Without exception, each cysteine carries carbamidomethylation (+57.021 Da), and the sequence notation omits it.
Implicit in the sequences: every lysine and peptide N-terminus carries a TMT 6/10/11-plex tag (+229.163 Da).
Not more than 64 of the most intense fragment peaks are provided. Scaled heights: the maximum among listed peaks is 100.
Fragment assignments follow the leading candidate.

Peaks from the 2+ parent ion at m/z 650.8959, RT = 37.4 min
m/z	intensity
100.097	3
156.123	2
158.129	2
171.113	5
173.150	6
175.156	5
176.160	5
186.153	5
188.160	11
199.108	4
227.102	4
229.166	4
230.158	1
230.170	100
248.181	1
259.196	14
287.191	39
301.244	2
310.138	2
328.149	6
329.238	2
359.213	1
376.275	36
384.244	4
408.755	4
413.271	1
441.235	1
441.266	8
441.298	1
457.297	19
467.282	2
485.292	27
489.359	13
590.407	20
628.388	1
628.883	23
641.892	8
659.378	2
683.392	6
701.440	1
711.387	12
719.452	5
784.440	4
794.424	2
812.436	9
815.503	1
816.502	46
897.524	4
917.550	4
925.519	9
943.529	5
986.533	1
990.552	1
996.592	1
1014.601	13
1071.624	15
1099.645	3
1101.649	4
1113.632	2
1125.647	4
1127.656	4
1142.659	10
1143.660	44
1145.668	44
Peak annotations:
376.28: y1
489.36: y2
590.41: y3
719.45: y4
816.50: y5
408.76: y5++
917.55: y6
1014.60: y7
287.19: b1
384.24: b2
485.29: b3
711.39: b5
812.44: b6
925.52: b7
701.44: y4-H2O
996.59: y7-H2O
467.28: b3-H2O
794.42: b6-H2O
259.20: a1
457.30: a3
683.39: a5
784.44: a6
897.52: a7
641.89: prec-H2O++
171.11: internal PT-CO
199.11: internal PT
227.10: internal PE
310.14: internal TPE-H2O
328.15: internal TPE
441.24: internal PETL
230.17: whole tag
Candidate peptides:
1) GPTPETLK	0.99
Modified residues: only the fixed ones
Mass error: -2.4 ppm
Matched intensity: 65%
Backbone bonds with an ion: 7 of 7
From protein: Cathepsin D (CTSD, A0A669DGX3)
Position in protein: 66-73
Residues whose order the peaks leave open: none

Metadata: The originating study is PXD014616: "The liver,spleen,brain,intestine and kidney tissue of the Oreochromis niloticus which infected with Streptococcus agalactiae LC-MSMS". Taxonomy: Oreochromis niloticus niloticus. Nile tilapia were infected with a virulent Streptococcus agalactiae strain (HN016) or its attenuated passage-derived strain (YM001), alongside uninfected controls, to study how the pathogen causes acute meningitis. Host tissues were analysed by TMT-labelled quantitative proteomics with high-pH peptide fractionation. Sample conditions: fraction: 10. The proteins were cleaved with trypsin. Instrument = Q Exactive; fragmentation = HCD.